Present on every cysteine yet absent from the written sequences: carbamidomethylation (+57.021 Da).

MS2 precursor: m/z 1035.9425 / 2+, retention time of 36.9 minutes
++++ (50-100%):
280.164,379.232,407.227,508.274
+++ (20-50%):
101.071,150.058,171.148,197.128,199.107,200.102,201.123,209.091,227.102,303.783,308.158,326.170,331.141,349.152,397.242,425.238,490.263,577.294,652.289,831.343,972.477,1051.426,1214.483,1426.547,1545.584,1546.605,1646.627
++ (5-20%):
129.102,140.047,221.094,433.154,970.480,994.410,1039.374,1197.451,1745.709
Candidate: EPVVTSEDYGKDEDSAQAM [99%]
Formula: C85H131N21O37S
Mass error: -1.5 ppm
Share of listed intensity explained: 62%
Cleavages seen: 10 of 18
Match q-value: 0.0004
From protein: Spectrin alpha chain, non-erythrocytic 1-like (LOC116308157, A0A6P8J9G7)
Residues: 913-931
Precursor neutral mass: 2069.870 Da
Explained peaks: imm. Q = 101.071, y1 = 150.058, internal-PV = 197.128, a2 = 199.107, internal-AQ = 200.102, internal-VT = 201.123, b2-H2O = 209.091, y2 = 221.094, b2 = 227.102, b3-H2O = 308.158, b3 = 326.170, y3-H2O = 331.141, y3 = 349.152, a4 = 397.242, b4-H2O = 407.227, b4 = 425.238, internal-TSED = 433.154, b5-H2O = 508.274, b12-NH3^2 = 652.289, y9 = 994.410, y10 = 1051.426, y11 = 1214.483, y14 = 1545.584, y15 = 1646.627, y16 = 1745.709

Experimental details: The sample originates from Actinia fragacea. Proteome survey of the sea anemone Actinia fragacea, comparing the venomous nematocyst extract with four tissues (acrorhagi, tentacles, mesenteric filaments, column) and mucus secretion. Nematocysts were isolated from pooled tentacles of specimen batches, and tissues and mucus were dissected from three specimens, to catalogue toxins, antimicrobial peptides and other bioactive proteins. Recorded for this sample: extract: SDT buffer protein extract, trypsin digest. For digestion, trypsin was used. Setup: Q Exactive HF, HCD.